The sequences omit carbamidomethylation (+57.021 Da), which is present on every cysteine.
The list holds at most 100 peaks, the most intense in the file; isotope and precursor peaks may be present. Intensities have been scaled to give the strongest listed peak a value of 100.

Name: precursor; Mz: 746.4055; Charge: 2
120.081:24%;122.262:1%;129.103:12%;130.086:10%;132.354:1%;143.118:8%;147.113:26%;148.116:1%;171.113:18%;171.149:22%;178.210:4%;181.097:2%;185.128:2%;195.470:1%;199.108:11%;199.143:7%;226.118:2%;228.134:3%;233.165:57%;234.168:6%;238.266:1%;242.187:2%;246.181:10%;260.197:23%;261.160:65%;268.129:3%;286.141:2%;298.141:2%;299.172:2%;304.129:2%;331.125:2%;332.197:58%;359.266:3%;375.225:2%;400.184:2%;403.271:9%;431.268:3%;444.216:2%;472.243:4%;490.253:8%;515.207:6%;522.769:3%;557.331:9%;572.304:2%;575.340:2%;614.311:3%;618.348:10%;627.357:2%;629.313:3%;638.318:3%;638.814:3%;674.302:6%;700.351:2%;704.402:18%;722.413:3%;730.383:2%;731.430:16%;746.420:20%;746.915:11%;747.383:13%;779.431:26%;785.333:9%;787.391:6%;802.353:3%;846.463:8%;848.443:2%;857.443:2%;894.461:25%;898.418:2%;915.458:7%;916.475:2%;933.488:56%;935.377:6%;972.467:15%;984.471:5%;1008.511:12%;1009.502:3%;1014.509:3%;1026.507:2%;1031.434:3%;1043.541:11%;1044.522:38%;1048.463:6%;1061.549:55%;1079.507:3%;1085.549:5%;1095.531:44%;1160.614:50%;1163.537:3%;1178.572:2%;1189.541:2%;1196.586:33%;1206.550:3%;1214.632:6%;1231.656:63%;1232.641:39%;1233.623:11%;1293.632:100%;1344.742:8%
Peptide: FLAVQSDLKDDIK
Chance of being right: 99%
Modifications: none; Calculated mass: 1490.7981 Da; Precursor error: -1.1 ppm; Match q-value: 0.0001; Residues the ladder does not order: none
Annotation:
y1: 147.113
y2: 260.197
y3: 375.225
y4: 490.253
y5: 618.348
y6: 731.430
y7: 846.463
y8: 933.488
y9: 1061.549
y10: 1160.614
y11: 1231.656
y12: 1344.742
b2: 261.160
b3: 332.197
b4: 431.268
y1-H2O: 129.103
y1-NH3: 130.086
y2-H2O: 242.187
y4-H2O: 472.243
y9-H2O: 1043.541
y9-NH3: 1044.522
y9-NH3++: 522.769
y10-NH3++: 572.304
y11-NH3: 1214.632
b8-NH3: 857.443
a2: 233.165
a4: 403.271
int(AV-CO): 143.118
int(AV): 171.113
int(LA): 185.128
int(VQ): 228.134
int(AVQ): 299.172
int(QSD): 331.125
Imm-F: 120.081
y1 isotope: 148.116
a2 isotope: 234.168

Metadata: Species listed for the study: Spodoptera frugiperda and Trichoplusia ni. Recorded for this sample: strain: High Five; material: cells; extract: tryptic peptides, high pH reversed-phase prefractionated; method: MaxQuant Andromeda peak list, HCD FTMS. The protease used was trypsin. Charge deconvolution was applied to those fragments whose charge was readable.